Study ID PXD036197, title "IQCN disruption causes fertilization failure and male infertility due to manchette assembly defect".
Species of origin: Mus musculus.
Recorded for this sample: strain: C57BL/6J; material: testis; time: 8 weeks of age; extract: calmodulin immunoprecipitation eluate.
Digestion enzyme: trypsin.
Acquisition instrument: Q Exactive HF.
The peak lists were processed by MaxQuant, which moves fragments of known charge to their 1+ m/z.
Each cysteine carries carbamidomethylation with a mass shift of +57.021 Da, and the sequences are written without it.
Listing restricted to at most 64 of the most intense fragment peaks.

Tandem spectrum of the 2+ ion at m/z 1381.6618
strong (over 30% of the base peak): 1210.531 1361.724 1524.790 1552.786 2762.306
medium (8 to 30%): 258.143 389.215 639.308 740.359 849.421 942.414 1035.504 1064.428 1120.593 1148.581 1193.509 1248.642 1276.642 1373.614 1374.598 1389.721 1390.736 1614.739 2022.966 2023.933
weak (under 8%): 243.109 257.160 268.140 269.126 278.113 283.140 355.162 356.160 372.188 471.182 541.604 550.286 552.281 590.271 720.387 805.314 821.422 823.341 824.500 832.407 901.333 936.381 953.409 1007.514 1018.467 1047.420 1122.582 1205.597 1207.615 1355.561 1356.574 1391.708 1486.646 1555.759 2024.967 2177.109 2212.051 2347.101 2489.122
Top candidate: (pyro)-QRPGQGLEWIGAIYPGNSDTSYNQK [very strong]
Molecular formula: C122H180N34O40
Calculated mass: 2761.3096 Da
Mass error: -0.2 ppm
Cleavages seen: 14 of 24
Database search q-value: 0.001
Protein: Immunoglobulin heavy variable V1-5 (Ighv1-5, A0A0A6YWG2)
Measured neutral mass: 2761.309 Da
Order not shown by the fragments: Q1-R2, P3-L7, P15-N17, S18-D19, N23-K25
Peak annotations: {"243.109": "internal NQ", "257.160": "y2-H2O", "258.143": "y2-NH3", "268.140": "b2", "269.126": "internal PGN", "278.113": "internal YN", "283.140": "internal PGQ", "372.188": "y3-NH3", "389.215": "y3", "471.182": "internal PGNSD", "552.281": "y4", "590.271": "b6-NH3", "639.308": "y5", "720.387": "b7", "740.359": "y6", "821.422": "a8", "849.421": "b8", "942.414": "y8", "1018.467": "b9-NH3", "1035.504": "b9", "1120.593": "a10", "1148.581": "b10", "1193.509": "y11-NH3", "1205.597": "b11", "1210.531": "y11", "1248.642": "a12", "1276.642": "b12", "1356.574": "y12-NH3", "1361.724": "a13", "1373.614": "y12", "1389.721": "b13", "1390.736": "b13 13C", "1524.790": "a14", "1552.786": "b14", "1614.739": "y15", "2022.966": "b19", "2762.306": "parent"}